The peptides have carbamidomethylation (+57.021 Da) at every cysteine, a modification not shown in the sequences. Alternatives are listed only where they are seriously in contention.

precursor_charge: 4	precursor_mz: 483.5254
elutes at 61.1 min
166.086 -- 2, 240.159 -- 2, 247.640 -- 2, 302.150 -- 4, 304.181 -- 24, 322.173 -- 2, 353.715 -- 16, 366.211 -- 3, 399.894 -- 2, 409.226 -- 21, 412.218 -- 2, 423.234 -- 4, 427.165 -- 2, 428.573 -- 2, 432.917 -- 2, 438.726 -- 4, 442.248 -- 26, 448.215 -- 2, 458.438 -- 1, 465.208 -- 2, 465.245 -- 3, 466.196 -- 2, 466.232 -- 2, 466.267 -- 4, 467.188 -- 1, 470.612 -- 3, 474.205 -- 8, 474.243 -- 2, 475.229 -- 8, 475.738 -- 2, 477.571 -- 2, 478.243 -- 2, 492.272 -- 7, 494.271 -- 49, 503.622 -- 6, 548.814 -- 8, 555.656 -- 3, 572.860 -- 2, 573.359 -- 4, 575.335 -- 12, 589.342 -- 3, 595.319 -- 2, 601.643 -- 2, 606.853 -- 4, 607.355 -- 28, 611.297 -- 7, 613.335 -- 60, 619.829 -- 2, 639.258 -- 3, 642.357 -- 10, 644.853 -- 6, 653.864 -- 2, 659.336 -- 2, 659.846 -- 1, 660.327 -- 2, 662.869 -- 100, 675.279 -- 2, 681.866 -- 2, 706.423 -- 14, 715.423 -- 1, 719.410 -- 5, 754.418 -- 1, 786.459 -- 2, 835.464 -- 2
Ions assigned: 166.086 is y(1) +F, 423.234 is y(3) +RT, 494.271 is y(4) +A, 247.640 is y(4)++, 607.355 is y(5) +I, 304.181 is y(5)++, 706.423 is y(6) +V, 353.715 is y(6)++, 835.464 is y(7) +E, 492.272 is b(8)++, 548.814 is b(9)++ +L, 366.211 is b(9)+++, 613.335 is b(10)++ +E, 409.226 is b(10)+++, 662.869 is b(11)++ +V, 442.248 is b(11)+++, 719.410 is b(12)++ +I, 503.622 is b(13)+++ +A, 555.656 is b(14)+++ +R, 589.342 is b(15)+++ +T, 466.267 is y(8)-NH3++, 653.864 is b(11)-H2O++
Top candidate: ARLTREQQLEVIARTF - 0.99
Modifications: none | Matched intensity: 75% | Backbone bonds with an ion: 8 of 15 | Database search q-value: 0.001 | Observed mass: 1930.072 Da | Residues the ladder does not order: A1-Q8

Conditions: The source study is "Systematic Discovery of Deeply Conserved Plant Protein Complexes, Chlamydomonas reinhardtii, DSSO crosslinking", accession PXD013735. Sample: Chlamydomonas reinhardtii. Experimental condition: run type: fraction series; strain: UTEX 90; material: whole-cell native extract; treatment: DSSO crosslinking (0.5 mM, 1 hour); extract: size exclusion chromatography fraction of native extract; fraction: SEC fraction 6. The proteins underwent chymotrypsin digestion. Measured on Orbitrap Fusion Lumos (CID).